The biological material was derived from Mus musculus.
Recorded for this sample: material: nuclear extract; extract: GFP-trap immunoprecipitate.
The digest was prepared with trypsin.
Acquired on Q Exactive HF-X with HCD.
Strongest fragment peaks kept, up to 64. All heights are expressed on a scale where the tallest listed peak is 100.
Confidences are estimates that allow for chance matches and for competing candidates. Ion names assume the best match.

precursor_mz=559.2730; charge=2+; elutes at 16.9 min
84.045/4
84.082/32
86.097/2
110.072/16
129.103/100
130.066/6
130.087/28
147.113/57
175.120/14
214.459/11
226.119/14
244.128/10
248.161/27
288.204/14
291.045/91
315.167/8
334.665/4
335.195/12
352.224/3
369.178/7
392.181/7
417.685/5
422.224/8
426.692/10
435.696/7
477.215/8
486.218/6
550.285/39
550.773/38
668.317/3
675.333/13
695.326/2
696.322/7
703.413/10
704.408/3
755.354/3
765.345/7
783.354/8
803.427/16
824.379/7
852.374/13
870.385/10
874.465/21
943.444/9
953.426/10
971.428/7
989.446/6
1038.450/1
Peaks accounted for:
147.113,y1
248.161,y2
335.195,y3
422.224,y4
695.326,y6
824.379,y7
696.322,b5
783.354,b6
392.181,b6^2
870.385,b7
435.696,b7^2
971.428,b8
486.218,b8^2
129.103,y1-H2O
130.087,y1-NH3
765.345,b6-H2O
852.374,b7-H2O
426.692,b7-H2O^2
953.426,b8-H2O
477.215,b8-H2O^2
755.354,a6
943.444,a8
84.045,immonium E-H2O
84.082,immonium K-NH3
110.072,immonium H
ID: HRESWSSTK (99%)
Modifications: none
Molecular formula: C47H72N16O16
Theoretical neutral mass: 1116.5312 Da
Precursor mass error: +0.2 ppm
Cleavages seen: 6 of 8
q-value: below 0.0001
From protein: Pre-mRNA cleavage complex 2 protein Pcf11 (Pcf11, G3X9Z4)
Species: Mus musculus
Neutral mass: 1116.531 Da
Residues whose order the peaks leave open: H1-R2, S4-W5